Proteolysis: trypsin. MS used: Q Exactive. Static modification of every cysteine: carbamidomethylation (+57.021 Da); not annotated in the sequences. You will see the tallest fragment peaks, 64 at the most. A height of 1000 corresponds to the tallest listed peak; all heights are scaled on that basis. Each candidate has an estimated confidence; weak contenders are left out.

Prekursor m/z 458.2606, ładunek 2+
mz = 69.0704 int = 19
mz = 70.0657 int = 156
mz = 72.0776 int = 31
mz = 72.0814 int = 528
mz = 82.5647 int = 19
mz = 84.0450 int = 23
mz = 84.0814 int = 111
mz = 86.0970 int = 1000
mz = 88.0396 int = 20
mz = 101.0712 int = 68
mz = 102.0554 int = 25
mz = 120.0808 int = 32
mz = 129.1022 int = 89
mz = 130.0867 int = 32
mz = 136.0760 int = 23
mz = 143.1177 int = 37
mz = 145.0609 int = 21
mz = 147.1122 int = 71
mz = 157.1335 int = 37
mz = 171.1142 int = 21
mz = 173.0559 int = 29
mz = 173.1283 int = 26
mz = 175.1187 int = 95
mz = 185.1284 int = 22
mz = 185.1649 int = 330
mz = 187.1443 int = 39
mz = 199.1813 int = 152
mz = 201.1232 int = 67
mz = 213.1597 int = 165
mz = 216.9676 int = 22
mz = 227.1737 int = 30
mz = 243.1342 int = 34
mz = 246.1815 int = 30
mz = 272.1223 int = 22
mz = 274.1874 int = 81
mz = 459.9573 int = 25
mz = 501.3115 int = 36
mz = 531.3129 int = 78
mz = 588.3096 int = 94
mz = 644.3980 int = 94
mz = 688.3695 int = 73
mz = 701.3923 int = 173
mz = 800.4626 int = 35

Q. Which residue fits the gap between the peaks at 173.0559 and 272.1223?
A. The residue mass of valine (V) is 99.0684, which matches the gap of 99.0664.

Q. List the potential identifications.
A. GDVIDGIVK (confidence 0.95)

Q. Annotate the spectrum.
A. immonium V at 72.0814, immonium K-NH3 at 84.0814, immonium L/I at 86.0970, immonium D at 88.0396, y1-H2O at 129.1022, y1-NH3 at 130.0867, internal-GI-CO at 143.1177, a2 at 145.0609, y1 at 147.1122, internal-GI at 171.1142, b2 at 173.0559, internal-VI-CO at 185.1649, internal-VI at 213.1597, y2 at 246.1815, b3 at 272.1223, y5 at 531.3129, y6 at 644.3980

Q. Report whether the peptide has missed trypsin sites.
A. Count: 0.

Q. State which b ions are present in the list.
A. b2 and b3.

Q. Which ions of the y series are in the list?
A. y1, y2, y5 and y6.